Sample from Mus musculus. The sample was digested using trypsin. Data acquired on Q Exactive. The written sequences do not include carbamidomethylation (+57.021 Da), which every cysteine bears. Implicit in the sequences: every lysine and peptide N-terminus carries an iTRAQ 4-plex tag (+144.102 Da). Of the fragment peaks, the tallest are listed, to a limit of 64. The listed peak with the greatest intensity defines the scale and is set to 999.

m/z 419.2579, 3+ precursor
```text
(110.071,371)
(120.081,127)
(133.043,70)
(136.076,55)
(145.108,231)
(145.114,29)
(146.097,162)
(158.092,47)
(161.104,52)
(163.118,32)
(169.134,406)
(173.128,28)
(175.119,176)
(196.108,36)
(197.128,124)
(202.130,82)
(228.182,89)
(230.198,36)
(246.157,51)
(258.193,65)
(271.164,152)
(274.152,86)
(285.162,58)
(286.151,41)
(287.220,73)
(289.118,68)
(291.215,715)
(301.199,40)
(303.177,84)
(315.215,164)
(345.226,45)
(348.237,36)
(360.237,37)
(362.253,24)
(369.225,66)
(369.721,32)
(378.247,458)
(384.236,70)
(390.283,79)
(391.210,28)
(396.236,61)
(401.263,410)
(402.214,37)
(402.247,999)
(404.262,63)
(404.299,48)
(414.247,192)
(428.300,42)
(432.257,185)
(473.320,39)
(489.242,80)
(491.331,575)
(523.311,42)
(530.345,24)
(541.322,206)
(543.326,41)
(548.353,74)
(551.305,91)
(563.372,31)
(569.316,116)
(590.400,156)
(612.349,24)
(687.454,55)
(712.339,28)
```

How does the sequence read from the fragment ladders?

Given a precursor m/z of 419.2579 and a charge of 3+, the neutral mass equals 1254.752 Da.

y ions, from the C-terminus, starting at water plus a proton (19.018):
y1 291.215: +272.197 = K(+144.10)
y2 378.247: +87.032 = S
y3 491.331: +113.084 = L/I
y4 590.400: +99.069 = V
y5 687.454: +97.054 = P
Step from the final y ion to the whole peptide (MH+): 568.31 = a gap, not read here

Beginning at a proton (1.007), read the b ions from the N-terminus:
b1 258.193: +257.186 = L/I with the terminal +144.10
b2 345.226: +87.033 = S
b3 432.257: +87.031 = S
b4 569.316: +137.059 = H

The sequence assigned to this spectrum is LSSHPVLSK, and its computed mass is 1254.754 Da. Telling L from I takes more than these masses.

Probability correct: 99%
Labelled peaks: 291.22 -> y1+; 378.25 -> y2+; 491.33 -> y3+; 590.40 -> y4+; 687.45 -> y5+; 258.19 -> b1+; 345.23 -> b2+; 432.26 -> b3+; 569.32 -> b4+; 285.16 -> b4++; 360.24 -> y2-H2O+; 473.32 -> y3-H2O+; 414.25 -> b3-H2O+; 551.31 -> b4-H2O+; 230.20 -> a1+; 404.26 -> a3+; 541.32 -> a4+; 110.07 -> imm(H); 145.11 -> whole tag